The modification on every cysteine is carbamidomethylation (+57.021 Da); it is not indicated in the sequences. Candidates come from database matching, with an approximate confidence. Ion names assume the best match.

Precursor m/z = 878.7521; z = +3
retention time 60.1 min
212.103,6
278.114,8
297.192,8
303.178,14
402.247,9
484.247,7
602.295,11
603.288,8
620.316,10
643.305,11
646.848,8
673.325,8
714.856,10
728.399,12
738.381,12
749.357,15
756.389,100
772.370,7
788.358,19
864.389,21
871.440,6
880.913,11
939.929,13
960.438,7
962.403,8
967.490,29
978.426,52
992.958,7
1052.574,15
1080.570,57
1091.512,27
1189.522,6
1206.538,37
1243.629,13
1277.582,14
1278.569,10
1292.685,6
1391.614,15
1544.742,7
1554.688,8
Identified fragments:
303.18  y2 +QR
402.25  y3 +V
620.32  y4 +W[Dioxidation]
749.36  y5 +E
864.39  y6 +D
978.43  y7 +N
1091.51  y8 +L
1206.54  y9 +D
1277.58  y10 +A
1391.61  y11 +N
1554.69  y12 +Y
939.93  y16++
643.31  b5
756.39  b6 +I
967.49  b9 +PGG
484.25  b9++
1080.57  b10 +I
1243.63  b11 +Y
714.86  b13++ +NA
772.37  b14++ +D
603.29  y4-NH3
1189.52  y9-NH3
738.38  b6-H2O
728.40  a6
1052.57  a10
212.10  int(PGG)
278.11  int(YN)
602.30  int(PGGIYN)
Best hit: EEDRIIPGGIYNADLNDEW[Dioxidation]VQR (good, 90%)
Chemical formula: C113H172N32O41
Mass error: -0.5 ppm
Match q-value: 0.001
Stretches of unproven order: E1-I5, P7-G9, Q21-R22

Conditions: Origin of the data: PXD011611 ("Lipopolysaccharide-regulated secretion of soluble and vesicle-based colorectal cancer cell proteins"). The biological source of the sample is Homo sapiens. Experimental condition: health: colorectal cancer. Proteins were proteolysed with trypsin. Data were collected with HCD fragmentation on Q Exactive.